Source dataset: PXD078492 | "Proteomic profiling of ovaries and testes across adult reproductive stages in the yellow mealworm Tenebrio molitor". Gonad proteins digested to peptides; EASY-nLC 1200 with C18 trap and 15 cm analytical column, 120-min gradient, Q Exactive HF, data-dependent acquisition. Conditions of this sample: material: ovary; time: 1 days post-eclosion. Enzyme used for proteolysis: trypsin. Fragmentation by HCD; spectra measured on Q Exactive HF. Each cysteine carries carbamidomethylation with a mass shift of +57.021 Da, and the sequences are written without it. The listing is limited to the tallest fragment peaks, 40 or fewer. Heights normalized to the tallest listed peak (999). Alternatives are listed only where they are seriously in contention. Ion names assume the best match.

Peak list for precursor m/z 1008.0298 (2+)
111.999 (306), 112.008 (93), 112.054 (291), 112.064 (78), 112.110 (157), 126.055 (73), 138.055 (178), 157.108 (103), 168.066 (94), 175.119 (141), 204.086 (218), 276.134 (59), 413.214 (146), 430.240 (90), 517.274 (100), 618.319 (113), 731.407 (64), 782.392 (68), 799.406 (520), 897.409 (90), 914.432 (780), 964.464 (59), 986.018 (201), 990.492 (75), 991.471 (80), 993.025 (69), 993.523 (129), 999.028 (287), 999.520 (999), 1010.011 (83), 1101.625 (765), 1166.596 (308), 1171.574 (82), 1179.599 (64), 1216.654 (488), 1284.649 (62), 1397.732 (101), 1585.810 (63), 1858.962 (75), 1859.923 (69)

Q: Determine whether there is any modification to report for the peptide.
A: No modifications to list.

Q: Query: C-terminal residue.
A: Arginine, i.e. R.

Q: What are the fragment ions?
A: {"157.108": "y1-H2O", "175.119": "y1", "413.214": "y4-NH3", "430.240": "y4", "517.274": "y5", "618.319": "y6", "731.407": "y7", "782.392": "b7-NH3", "799.406": "b7", "897.409": "b8-NH3", "914.432": "b8", "999.028": "parent-H2O^2+", "999.520": "parent-NH3^2+", "1101.625": "y11", "1171.574": "b11", "1216.654": "y12", "1284.649": "b12", "1397.732": "b13", "1585.810": "b15", "1858.962": "y18"}

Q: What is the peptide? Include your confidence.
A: RNISVNDDGSILITSPTGR
P(correct): 99%

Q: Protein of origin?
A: 56 kDa early-staged encapsulation-inducing protein (enp-2, Q9Y1W6), residues 22 to 40 (not unique: other genes encoding it, 1).

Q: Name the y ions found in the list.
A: y1, y4, y5, y6, y7, y11, y12 and y18.

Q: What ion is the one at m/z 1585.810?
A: The ion b15 accounts for m/z 1585.810: the first 15 residues (RNISVNDDGSILITS), charge 1+.

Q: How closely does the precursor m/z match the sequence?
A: Compared with the calculated m/z (1008.0294), the error amounts to +0.4 ppm.